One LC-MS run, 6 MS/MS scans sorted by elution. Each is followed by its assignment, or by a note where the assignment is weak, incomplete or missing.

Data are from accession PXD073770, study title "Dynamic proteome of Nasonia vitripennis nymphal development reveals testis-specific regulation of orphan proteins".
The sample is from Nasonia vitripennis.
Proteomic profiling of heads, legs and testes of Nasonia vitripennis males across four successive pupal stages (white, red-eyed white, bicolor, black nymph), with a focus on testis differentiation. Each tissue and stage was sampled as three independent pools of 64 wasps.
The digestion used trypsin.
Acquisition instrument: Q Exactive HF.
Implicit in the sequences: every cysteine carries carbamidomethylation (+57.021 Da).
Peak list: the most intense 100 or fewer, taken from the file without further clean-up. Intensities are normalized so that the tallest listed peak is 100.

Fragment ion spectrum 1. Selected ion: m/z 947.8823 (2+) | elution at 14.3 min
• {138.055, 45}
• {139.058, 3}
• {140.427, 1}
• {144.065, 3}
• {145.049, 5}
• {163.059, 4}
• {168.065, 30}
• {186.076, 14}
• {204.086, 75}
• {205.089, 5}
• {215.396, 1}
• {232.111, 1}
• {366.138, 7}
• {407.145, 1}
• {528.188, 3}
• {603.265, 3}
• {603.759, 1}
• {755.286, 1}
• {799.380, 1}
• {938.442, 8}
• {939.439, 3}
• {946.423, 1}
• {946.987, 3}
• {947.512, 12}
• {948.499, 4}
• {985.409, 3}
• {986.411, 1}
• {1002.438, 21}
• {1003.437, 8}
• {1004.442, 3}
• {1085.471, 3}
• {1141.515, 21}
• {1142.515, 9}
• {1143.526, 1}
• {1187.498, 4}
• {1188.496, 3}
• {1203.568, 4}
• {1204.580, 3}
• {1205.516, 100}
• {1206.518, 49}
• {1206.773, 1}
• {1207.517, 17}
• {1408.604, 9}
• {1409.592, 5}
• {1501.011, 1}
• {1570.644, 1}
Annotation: [(1002.44, "b8"), (985.41, "b8-NH3"), (986.41, "b8-NH3 isotope"), (1003.44, "b8 isotope"), (1004.44, "b8 2nd isotope")]
Candidate peptides:
  FRENPDQDDDEEEEK (confidence 45%)
  another sequence or form (confidence 55%)

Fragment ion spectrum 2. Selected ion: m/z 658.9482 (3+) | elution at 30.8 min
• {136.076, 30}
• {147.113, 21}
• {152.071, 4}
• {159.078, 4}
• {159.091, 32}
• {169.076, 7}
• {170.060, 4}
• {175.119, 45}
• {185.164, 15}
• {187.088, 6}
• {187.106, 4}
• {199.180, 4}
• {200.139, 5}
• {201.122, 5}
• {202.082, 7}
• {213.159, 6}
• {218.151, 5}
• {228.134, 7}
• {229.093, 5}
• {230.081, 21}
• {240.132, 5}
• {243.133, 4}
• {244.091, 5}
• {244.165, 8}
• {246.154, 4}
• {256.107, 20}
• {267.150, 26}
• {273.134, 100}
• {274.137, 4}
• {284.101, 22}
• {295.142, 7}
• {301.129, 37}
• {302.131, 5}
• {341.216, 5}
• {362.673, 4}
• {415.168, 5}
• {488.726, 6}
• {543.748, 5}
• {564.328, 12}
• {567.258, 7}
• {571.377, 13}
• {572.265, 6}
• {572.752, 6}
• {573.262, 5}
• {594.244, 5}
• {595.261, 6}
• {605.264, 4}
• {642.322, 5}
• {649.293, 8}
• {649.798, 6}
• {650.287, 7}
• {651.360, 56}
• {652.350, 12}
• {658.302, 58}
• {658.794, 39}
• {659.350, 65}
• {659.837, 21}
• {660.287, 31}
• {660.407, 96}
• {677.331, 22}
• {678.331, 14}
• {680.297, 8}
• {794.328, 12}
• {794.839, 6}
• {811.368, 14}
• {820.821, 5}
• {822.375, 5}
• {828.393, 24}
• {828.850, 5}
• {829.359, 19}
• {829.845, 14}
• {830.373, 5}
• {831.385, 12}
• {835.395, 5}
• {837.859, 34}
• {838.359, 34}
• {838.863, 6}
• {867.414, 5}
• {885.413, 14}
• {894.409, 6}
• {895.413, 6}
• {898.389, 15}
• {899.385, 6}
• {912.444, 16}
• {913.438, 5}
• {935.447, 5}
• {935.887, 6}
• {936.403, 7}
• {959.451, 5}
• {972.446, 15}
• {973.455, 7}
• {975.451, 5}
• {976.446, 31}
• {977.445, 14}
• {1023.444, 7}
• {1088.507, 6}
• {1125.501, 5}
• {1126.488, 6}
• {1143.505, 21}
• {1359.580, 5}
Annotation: none made
Candidate peptides: unidentified

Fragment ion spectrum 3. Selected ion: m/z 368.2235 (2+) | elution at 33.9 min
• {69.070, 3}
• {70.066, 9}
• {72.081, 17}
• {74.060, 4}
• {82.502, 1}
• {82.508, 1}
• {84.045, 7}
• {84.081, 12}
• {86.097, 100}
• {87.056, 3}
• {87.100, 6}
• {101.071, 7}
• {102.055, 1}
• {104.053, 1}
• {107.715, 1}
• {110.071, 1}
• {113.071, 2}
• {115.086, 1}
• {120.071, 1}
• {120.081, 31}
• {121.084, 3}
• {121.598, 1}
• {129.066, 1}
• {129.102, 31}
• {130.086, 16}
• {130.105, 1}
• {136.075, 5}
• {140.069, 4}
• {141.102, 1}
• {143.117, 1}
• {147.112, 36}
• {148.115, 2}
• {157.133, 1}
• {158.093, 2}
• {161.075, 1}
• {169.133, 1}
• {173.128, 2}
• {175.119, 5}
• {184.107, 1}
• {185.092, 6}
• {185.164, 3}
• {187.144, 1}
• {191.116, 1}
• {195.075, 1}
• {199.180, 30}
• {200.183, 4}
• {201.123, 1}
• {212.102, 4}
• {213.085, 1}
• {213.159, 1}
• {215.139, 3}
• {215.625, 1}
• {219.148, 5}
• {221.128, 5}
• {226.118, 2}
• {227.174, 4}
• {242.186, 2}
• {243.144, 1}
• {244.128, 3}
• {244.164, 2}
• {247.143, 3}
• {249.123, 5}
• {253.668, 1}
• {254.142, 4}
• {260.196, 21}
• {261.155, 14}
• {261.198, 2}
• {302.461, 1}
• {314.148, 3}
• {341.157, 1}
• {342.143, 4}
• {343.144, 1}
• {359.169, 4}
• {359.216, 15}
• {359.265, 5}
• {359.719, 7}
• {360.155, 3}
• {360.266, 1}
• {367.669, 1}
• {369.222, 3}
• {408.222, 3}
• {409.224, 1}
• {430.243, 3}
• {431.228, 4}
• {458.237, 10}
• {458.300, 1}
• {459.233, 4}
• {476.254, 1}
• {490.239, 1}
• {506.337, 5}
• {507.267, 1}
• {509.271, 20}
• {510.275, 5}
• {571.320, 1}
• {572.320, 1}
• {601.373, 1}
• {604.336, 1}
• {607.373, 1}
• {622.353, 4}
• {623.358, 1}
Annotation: none made
Candidate peptides: unassigned

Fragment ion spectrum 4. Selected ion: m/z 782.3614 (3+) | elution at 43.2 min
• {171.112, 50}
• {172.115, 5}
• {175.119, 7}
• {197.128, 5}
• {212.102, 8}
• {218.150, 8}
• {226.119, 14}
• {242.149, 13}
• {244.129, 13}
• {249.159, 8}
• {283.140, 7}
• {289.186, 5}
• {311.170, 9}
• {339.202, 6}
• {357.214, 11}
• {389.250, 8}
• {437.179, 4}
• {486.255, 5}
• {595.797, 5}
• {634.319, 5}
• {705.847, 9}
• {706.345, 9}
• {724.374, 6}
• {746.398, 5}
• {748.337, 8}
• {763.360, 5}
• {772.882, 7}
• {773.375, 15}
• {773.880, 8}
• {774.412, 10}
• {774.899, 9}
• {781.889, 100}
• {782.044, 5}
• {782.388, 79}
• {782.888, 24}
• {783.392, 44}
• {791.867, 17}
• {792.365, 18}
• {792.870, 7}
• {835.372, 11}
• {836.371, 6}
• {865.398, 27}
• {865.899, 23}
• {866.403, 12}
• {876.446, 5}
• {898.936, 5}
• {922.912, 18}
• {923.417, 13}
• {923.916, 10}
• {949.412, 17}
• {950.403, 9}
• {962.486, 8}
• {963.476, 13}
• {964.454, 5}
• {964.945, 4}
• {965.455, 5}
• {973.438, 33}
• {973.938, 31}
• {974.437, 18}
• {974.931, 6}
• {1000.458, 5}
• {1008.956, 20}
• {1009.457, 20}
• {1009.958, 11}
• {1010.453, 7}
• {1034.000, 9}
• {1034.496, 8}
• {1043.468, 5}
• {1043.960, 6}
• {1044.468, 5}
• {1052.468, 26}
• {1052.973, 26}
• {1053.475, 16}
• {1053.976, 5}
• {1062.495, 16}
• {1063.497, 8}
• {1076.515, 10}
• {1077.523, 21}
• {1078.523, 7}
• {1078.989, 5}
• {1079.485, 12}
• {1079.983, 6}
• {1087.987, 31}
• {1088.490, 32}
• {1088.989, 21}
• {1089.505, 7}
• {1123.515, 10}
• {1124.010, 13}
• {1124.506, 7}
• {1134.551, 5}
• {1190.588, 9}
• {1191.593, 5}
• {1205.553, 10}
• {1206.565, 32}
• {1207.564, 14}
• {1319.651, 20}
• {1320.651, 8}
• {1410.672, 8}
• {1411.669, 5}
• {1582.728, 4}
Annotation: none made
Candidate peptides: not identified

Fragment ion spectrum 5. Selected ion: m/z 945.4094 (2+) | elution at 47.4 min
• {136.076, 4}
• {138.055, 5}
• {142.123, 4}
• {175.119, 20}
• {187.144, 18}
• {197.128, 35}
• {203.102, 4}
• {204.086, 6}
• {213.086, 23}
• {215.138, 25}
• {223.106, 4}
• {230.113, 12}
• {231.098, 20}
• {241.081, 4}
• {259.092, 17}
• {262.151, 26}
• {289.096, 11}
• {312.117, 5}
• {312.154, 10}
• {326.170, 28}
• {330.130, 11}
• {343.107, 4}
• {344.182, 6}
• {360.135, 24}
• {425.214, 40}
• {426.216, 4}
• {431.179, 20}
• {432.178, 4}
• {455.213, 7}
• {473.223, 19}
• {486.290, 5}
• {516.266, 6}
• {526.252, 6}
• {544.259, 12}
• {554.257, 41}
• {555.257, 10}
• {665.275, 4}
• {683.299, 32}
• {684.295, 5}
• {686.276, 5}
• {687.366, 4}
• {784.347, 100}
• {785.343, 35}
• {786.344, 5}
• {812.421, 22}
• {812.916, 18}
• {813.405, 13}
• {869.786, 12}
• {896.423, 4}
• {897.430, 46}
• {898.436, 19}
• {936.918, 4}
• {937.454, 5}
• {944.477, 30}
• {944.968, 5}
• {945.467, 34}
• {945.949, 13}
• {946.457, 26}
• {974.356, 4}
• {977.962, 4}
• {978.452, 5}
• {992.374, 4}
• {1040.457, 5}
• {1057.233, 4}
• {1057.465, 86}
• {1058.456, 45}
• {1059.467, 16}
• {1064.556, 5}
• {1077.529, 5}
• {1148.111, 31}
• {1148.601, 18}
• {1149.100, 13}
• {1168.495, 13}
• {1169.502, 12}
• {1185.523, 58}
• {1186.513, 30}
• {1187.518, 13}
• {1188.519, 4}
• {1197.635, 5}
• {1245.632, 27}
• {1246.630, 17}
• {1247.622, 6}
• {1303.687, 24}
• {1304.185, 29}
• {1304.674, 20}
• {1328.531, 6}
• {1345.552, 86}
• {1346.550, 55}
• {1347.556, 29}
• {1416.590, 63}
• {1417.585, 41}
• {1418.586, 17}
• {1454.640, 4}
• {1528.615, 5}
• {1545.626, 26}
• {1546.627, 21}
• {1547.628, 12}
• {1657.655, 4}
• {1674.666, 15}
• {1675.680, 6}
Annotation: none made
Candidate peptides: no peptide assigned

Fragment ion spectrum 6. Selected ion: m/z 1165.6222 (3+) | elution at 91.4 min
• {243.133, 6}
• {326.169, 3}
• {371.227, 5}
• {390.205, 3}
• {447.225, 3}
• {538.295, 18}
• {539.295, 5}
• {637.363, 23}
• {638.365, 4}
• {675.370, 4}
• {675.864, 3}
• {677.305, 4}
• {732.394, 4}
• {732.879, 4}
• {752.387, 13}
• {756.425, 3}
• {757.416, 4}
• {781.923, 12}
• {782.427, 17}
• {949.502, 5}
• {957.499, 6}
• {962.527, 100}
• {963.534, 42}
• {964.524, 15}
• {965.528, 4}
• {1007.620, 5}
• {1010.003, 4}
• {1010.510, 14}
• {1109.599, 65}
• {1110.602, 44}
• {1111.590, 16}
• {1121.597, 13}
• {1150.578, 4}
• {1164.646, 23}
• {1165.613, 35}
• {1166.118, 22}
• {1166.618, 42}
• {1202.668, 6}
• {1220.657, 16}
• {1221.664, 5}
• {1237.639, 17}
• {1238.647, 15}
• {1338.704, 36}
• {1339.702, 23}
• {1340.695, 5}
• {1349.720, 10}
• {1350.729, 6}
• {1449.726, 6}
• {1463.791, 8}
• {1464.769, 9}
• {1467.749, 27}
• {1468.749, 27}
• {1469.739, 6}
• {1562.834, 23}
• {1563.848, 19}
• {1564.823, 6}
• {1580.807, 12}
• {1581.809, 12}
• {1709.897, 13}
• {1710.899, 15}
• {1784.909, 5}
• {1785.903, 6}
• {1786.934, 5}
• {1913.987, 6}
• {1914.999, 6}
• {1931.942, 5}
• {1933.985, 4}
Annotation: none made
Candidate peptides: no confident match
Seems to contain ions of: SIIGLLQSHATVENVFGFLETQFPIDVSYLR [z=3] - b4 371.23, y4 538.30, y5 637.36, y8 962.53, y9 1109.60, y11 1338.70, b14 1463.79, y12 1467.75